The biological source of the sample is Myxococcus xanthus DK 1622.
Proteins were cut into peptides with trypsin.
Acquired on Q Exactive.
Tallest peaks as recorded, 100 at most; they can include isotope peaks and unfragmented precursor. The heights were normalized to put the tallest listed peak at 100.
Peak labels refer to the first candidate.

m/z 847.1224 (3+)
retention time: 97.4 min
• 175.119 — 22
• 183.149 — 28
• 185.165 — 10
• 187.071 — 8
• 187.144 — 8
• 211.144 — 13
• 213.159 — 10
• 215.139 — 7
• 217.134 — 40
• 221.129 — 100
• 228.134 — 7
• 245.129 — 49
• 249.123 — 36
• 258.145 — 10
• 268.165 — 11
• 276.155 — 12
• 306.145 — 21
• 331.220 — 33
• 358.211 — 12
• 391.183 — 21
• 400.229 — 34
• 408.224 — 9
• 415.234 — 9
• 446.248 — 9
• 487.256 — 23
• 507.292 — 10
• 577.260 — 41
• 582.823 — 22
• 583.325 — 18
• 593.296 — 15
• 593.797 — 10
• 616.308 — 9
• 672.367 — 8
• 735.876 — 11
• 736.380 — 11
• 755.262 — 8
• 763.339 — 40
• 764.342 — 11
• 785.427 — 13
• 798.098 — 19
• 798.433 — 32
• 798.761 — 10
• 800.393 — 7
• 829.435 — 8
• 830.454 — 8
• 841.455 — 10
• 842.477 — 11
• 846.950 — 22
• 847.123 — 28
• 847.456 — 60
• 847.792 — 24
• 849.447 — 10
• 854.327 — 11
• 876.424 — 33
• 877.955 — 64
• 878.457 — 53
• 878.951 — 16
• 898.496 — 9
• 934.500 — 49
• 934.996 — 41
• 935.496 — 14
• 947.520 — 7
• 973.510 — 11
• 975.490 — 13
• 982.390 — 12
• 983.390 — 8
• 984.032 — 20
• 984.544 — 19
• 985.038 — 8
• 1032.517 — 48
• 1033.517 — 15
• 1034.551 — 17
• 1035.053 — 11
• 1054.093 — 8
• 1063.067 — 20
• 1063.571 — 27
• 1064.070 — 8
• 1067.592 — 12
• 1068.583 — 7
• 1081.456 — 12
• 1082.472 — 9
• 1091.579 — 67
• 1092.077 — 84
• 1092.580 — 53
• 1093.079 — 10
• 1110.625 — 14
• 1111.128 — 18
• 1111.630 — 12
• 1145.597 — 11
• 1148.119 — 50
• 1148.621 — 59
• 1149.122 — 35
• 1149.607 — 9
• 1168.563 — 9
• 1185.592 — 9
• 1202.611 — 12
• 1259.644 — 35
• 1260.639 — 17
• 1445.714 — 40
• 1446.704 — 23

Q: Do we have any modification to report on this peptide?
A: No modifications to list.

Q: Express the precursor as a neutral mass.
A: From (m/z − 1.00728) × 3 we get 2538.345 Da.

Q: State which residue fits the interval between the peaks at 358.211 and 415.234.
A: The step is 57.023; glycine (G) has residue mass 57.021 and matches it.

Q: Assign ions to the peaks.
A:
m/z 175.119: y1
m/z 217.134: a2
m/z 228.134: int. LGG
m/z 245.129: b2
m/z 258.145: int. GTV
m/z 268.165: int. PLG
m/z 331.220: y2
m/z 358.211: b3
m/z 415.234: b4
m/z 446.248: y3
m/z 487.256: y8²⁺
m/z 593.296: y10²⁺
m/z 593.797: y10²⁺ iso1
m/z 672.367: b7
m/z 735.876: y13²⁺
m/z 736.380: y13²⁺ iso1
m/z 785.427: y14²⁺
m/z 798.098: y23³⁺
m/z 798.433: y23³⁺ iso1
m/z 798.761: y23³⁺ iso2
m/z 841.455: prec-NH3³⁺
m/z 842.477: b9
m/z 847.123: prec³⁺
m/z 847.456: prec³⁺ iso1
m/z 847.792: prec³⁺ iso2
m/z 849.447: y15²⁺
m/z 877.955: y16²⁺
m/z 878.457: y16²⁺ iso1
m/z 878.951: y16²⁺ iso2
m/z 934.500: y17²⁺
m/z 934.996: y17²⁺ iso1
m/z 935.496: y17²⁺ iso2
m/z 973.510: y8
m/z 984.032: y18²⁺
m/z 1034.551: y19²⁺
m/z 1035.053: y19²⁺ iso1
m/z 1063.067: y20²⁺
m/z 1063.571: y20²⁺ iso1
m/z 1064.070: y20²⁺ iso2
m/z 1091.579: y21²⁺
m/z 1092.077: y21²⁺ iso1
m/z 1092.580: y21²⁺ iso2
m/z 1093.079: y21²⁺ iso3
m/z 1148.119: y22²⁺
m/z 1148.621: y22²⁺ iso1
m/z 1149.122: y22²⁺ iso2
m/z 1168.563: y10-NH3
m/z 1185.592: y10

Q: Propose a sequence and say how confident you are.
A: {"FPLGGTVLGQVTLAPDALVEDDRR": 0.99}